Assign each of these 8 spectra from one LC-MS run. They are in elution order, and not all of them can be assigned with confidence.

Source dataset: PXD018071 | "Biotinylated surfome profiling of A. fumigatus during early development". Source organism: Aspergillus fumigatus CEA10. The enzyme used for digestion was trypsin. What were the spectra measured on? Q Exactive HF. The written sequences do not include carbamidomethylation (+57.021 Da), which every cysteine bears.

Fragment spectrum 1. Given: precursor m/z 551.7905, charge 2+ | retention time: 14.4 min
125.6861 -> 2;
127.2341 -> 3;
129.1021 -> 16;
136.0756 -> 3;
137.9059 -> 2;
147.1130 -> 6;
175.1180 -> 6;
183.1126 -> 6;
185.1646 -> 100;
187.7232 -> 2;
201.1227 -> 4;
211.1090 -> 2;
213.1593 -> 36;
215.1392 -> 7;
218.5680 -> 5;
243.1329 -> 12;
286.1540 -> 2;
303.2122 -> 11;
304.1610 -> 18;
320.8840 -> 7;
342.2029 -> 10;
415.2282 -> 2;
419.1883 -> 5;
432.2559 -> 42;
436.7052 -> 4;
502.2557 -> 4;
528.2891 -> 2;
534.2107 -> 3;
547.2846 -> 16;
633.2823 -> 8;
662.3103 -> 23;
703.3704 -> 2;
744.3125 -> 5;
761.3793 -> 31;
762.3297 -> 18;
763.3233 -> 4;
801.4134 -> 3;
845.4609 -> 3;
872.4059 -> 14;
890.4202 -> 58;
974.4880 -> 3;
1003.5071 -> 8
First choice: VIEVDDERK
Confidence: 99%
Modified residues: none; Molecular formula: C46H79N13O18; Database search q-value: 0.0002
Fragment annotation:
125.6861 -> 2 "unknown";
127.2341 -> 3 "unknown";
129.1021 -> 16 "y1-H2O";
136.0756 -> 3 "unknown";
137.9059 -> 2 "unknown";
147.1130 -> 6 "y1";
175.1180 -> 6 "unknown";
183.1126 -> 6 "unknown";
185.1646 -> 100 "a2";
187.7232 -> 2 "unknown";
201.1227 -> 4 "unknown";
211.1090 -> 2 "unknown";
213.1593 -> 36 "b2";
215.1392 -> 7 "internal IE-CO";
218.5680 -> 5 "unknown";
243.1329 -> 12 "internal IE";
286.1540 -> 2 "unknown";
303.2122 -> 11 "y2";
304.1610 -> 18 "unknown";
320.8840 -> 7 "unknown";
342.2029 -> 10 "b3";
415.2282 -> 2 "y3-NH3";
419.1883 -> 5 "unknown";
432.2559 -> 42 "y3";
436.7052 -> 4 "y7-H2O 2+";
502.2557 -> 4 "y8 2+";
528.2891 -> 2 "unknown";
534.2107 -> 3 "unknown";
547.2846 -> 16 "y4";
633.2823 -> 8 "unknown";
662.3103 -> 23 "y5";
703.3704 -> 2 "unknown";
744.3125 -> 5 "unknown";
761.3793 -> 31 "y6";
762.3297 -> 18 "unknown";
763.3233 -> 4 "unknown";
801.4134 -> 3 "unknown";
845.4609 -> 3 "unknown";
872.4059 -> 14 "y7-H2O";
890.4202 -> 58 "y7";
974.4880 -> 3 "unknown";
1003.5071 -> 8 "y8"

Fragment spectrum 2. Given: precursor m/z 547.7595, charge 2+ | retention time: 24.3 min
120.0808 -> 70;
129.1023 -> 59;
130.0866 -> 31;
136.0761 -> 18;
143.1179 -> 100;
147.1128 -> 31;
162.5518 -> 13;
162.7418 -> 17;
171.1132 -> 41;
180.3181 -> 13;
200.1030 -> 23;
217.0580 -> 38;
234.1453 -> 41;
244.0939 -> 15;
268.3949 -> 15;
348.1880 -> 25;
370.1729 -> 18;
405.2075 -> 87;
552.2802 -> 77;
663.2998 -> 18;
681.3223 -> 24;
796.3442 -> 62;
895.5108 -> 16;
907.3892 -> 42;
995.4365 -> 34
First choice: VAQDEFGNSK
Confidence: 99%
Modified residues: none; Molecular formula: C46H71N13O18; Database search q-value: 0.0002
Fragment annotation:
120.0808 -> 70 "Imm-F";
129.1023 -> 59 "y1-H2O";
130.0866 -> 31 "y1-NH3";
136.0761 -> 18 "unknown";
143.1179 -> 100 "a2";
147.1128 -> 31 "y1";
162.5518 -> 13 "unknown";
162.7418 -> 17 "unknown";
171.1132 -> 41 "b2";
180.3181 -> 13 "unknown";
200.1030 -> 23 "internal AQ";
217.0580 -> 38 "unknown";
234.1453 -> 41 "y2";
244.0939 -> 15 "internal QD";
268.3949 -> 15 "unknown";
348.1880 -> 25 "y3";
370.1729 -> 18 "unknown";
405.2075 -> 87 "y4";
552.2802 -> 77 "y5";
663.2998 -> 18 "y6-H2O";
681.3223 -> 24 "y6";
796.3442 -> 62 "y7";
895.5108 -> 16 "unknown";
907.3892 -> 42 "y8-NH3";
995.4365 -> 34 "y9"

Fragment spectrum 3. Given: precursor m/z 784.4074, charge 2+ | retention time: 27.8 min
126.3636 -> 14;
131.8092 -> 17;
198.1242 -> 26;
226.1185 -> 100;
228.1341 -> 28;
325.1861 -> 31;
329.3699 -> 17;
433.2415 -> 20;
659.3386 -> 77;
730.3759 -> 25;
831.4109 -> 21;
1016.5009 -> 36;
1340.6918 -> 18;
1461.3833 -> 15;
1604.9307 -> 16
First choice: VQPQVGQTAPEASGAK
Confidence: 90%
Modified residues: none; Molecular formula: C66H110N20O24; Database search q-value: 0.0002
Fragment annotation:
126.3636 -> 14 "unknown";
131.8092 -> 17 "unknown";
198.1242 -> 26 "internal QP-CO";
226.1185 -> 100 "internal QP";
228.1341 -> 28 "b2";
325.1861 -> 31 "b3";
329.3699 -> 17 "unknown";
433.2415 -> 20 "y5";
659.3386 -> 77 "y7";
730.3759 -> 25 "y8";
831.4109 -> 21 "y9";
1016.5009 -> 36 "y11";
1340.6918 -> 18 "y14";
1461.3833 -> 15 "unknown";
1604.9307 -> 16 "unknown"

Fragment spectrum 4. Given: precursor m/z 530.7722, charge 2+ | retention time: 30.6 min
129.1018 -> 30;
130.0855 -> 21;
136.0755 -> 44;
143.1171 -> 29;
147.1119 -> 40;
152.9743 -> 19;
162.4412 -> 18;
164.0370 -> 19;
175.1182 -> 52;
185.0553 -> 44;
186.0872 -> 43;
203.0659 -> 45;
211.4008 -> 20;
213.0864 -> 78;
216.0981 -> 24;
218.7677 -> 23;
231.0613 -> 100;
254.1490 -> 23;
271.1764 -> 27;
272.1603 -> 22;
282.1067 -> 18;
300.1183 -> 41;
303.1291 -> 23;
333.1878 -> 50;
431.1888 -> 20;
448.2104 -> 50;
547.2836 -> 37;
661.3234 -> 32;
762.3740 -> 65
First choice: GAGLTNVDSAR
Confidence: 99%
Modified residues: none; Molecular formula: C42H73N15O17; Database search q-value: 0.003
Fragment annotation:
129.1018 -> 30 "unknown";
130.0855 -> 21 "unknown";
136.0755 -> 44 "unknown";
143.1171 -> 29 "unknown";
147.1119 -> 40 "unknown";
152.9743 -> 19 "unknown";
162.4412 -> 18 "unknown";
164.0370 -> 19 "unknown";
175.1182 -> 52 "y1";
185.0553 -> 44 "unknown";
186.0872 -> 43 "b3";
203.0659 -> 45 "unknown";
211.4008 -> 20 "unknown";
213.0864 -> 78 "unknown";
216.0981 -> 24 "unknown";
218.7677 -> 23 "unknown";
231.0613 -> 100 "unknown";
254.1490 -> 23 "internal GLT-H2O";
271.1764 -> 27 "unknown";
272.1603 -> 22 "internal GLT";
282.1067 -> 18 "unknown";
300.1183 -> 41 "unknown";
303.1291 -> 23 "unknown";
333.1878 -> 50 "y3";
431.1888 -> 20 "y4-NH3";
448.2104 -> 50 "y4";
547.2836 -> 37 "y5";
661.3234 -> 32 "y6";
762.3740 -> 65 "y7"

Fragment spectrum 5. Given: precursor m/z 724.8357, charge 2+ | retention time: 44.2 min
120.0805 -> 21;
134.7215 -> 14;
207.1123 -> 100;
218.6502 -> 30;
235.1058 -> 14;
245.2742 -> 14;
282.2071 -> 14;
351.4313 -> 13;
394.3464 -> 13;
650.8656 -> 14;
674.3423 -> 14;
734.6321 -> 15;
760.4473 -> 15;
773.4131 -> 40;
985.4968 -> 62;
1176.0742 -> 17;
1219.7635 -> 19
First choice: SFNDPDVEIEQR
Confidence: 90%
Modified residues: none; Molecular formula: C61H93N17O24; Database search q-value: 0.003
Fragment annotation:
120.0805 -> 21 "Imm-F";
134.7215 -> 14 "unknown";
207.1123 -> 100 "a2";
218.6502 -> 30 "unknown";
235.1058 -> 14 "b2";
245.2742 -> 14 "unknown";
282.2071 -> 14 "unknown";
351.4313 -> 13 "unknown";
394.3464 -> 13 "unknown";
650.8656 -> 14 "unknown";
674.3423 -> 14 "y5";
734.6321 -> 15 "unknown";
760.4473 -> 15 "unknown";
773.4131 -> 40 "y6";
985.4968 -> 62 "y8";
1176.0742 -> 17 "unknown";
1219.7635 -> 19 "unknown"

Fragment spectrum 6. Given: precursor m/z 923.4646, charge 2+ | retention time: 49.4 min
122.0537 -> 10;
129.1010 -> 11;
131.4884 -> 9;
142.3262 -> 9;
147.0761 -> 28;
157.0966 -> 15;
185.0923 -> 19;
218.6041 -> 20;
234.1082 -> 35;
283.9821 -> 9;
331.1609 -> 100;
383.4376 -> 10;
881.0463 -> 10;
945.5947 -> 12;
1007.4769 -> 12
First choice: YADEATKEVIAAGPVPSQ
Confidence: 60%
Fragment annotation:
122.0537 -> 10 "unknown";
129.1010 -> 11 "unknown";
131.4884 -> 9 "unknown";
142.3262 -> 9 "unknown";
147.0761 -> 28 "y1";
157.0966 -> 15 "internal PS-CO";
185.0923 -> 19 "internal PS";
218.6041 -> 20 "unknown";
234.1082 -> 35 "y2";
283.9821 -> 9 "unknown";
331.1609 -> 100 "y3";
383.4376 -> 10 "unknown";
881.0463 -> 10 "unknown";
945.5947 -> 12 "unknown";
1007.4769 -> 12 "b9"

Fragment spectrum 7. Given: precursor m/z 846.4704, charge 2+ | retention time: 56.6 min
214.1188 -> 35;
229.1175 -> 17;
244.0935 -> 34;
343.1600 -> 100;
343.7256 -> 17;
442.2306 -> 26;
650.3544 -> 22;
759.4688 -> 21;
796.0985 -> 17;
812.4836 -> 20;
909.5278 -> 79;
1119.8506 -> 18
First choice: VNEVVGANPPALEAAIK
Confidence: 90%
Modified residues: none; Molecular formula: C75H126N20O24; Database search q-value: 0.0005
Fragment annotation:
214.1188 -> 35 "b2";
229.1175 -> 17 "internal EV";
244.0935 -> 34 "internal NE";
343.1600 -> 100 "b3";
343.7256 -> 17 "unknown";
442.2306 -> 26 "b4";
650.3544 -> 22 "unknown";
759.4688 -> 21 "unknown";
796.0985 -> 17 "unknown";
812.4836 -> 20 "y8";
909.5278 -> 79 "y9";
1119.8506 -> 18 "unknown"

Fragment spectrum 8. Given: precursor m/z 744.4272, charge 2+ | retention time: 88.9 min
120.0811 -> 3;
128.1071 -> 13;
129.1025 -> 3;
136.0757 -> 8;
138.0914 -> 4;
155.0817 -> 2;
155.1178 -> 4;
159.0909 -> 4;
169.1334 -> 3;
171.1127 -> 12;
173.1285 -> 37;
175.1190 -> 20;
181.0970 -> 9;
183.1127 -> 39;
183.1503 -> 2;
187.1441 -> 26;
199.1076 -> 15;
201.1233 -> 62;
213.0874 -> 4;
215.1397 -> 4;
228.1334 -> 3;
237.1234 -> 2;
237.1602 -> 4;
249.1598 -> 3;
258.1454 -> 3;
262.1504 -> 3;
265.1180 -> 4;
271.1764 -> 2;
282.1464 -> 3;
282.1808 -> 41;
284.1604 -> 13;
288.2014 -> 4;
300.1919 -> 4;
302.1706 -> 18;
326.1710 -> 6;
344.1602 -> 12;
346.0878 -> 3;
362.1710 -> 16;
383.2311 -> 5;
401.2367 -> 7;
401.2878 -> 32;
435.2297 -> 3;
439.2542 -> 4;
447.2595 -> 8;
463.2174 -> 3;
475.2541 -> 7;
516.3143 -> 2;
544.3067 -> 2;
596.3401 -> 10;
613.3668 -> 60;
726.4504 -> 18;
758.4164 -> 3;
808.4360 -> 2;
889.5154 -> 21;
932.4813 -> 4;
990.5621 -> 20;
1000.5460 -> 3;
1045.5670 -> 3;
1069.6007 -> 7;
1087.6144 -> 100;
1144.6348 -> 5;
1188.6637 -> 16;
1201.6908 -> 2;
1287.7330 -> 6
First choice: VTVTPTYIPDILR
Confidence: 99%
Modified residues: none; Molecular formula: C69H114N16O20; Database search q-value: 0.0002
Fragment annotation:
120.0811 -> 3 "unknown";
128.1071 -> 13 "unknown";
129.1025 -> 3 "unknown";
136.0757 -> 8 "Imm-Y";
138.0914 -> 4 "unknown";
155.0817 -> 2 "unknown";
155.1178 -> 4 "unknown";
159.0909 -> 4 "unknown";
169.1334 -> 3 "unknown";
171.1127 -> 12 "internal TP-CO";
173.1285 -> 37 "a2";
175.1190 -> 20 "y1";
181.0970 -> 9 "internal TP-H2O";
183.1127 -> 39 "b2-H2O";
183.1503 -> 2 "unknown";
187.1441 -> 26 "unknown";
199.1076 -> 15 "internal TP";
201.1233 -> 62 "b2";
213.0874 -> 4 "internal PD";
215.1397 -> 4 "unknown";
228.1334 -> 3 "unknown";
237.1234 -> 2 "internal TY-CO";
237.1602 -> 4 "unknown";
249.1598 -> 3 "unknown";
258.1454 -> 3 "unknown";
262.1504 -> 3 "unknown";
265.1180 -> 4 "internal TY";
271.1764 -> 2 "y2-NH3";
282.1464 -> 3 "unknown";
282.1808 -> 41 "b3-H2O";
284.1604 -> 13 "internal TVT-H2O";
288.2014 -> 4 "y2";
300.1919 -> 4 "b3";
302.1706 -> 18 "internal TVT";
326.1710 -> 6 "internal IPD";
344.1602 -> 12 "internal PTY-H2O";
346.0878 -> 3 "unknown";
362.1710 -> 16 "internal PTY";
383.2311 -> 5 "b4-H2O";
401.2367 -> 7 "b4";
401.2878 -> 32 "y3";
435.2297 -> 3 "unknown";
439.2542 -> 4 "internal IPDI";
447.2595 -> 8 "unknown";
463.2174 -> 3 "internal TPTY";
475.2541 -> 7 "internal PTYI";
516.3143 -> 2 "y4";
544.3067 -> 2 "y9 2+";
596.3401 -> 10 "y5-NH3";
613.3668 -> 60 "y5";
726.4504 -> 18 "y6";
758.4164 -> 3 "unknown";
808.4360 -> 2 "unknown";
889.5154 -> 21 "y7";
932.4813 -> 4 "unknown";
990.5621 -> 20 "y8";
1000.5460 -> 3 "unknown";
1045.5670 -> 3 "unknown";
1069.6007 -> 7 "y9-H2O";
1087.6144 -> 100 "y9";
1144.6348 -> 5 "unknown";
1188.6637 -> 16 "y10";
1201.6908 -> 2 "unknown";
1287.7330 -> 6 "y11"